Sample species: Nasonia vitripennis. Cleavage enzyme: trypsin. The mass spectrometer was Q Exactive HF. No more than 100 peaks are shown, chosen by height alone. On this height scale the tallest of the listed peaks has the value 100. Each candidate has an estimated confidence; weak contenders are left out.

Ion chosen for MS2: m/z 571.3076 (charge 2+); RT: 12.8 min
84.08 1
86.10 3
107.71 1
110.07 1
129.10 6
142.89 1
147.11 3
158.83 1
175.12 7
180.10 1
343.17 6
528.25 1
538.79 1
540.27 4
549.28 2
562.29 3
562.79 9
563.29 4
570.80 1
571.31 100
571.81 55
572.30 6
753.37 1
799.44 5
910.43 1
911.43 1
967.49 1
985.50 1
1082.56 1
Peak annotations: 571.31 = prec++ | 571.81 = prec++ iso1 | 562.79 = prec-NH3++ | 175.12 = y1 | 343.17 = b3 | 799.44 = y7 | 563.29 = prec-NH3++ iso1 | 86.10 = immonium L/I | 528.25 = b5 | 985.50 = y9 | 753.37 = b7 | 967.49 = b9
Candidates, best first:
  RADNAPQTLR (0.99)
Molecular formula: C46H80N18O16; Calculated mass: 1140.6000 Da; Mass error: +0.6 ppm; Explained intensity: 84%; Backbone bonds with an ion: 5 of 9; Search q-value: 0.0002; Protein match: Uncharacterized protein (A0A7M7GF75); Protein's organism: Nasonia vitripennis; Neutral mass: 1140.601 Da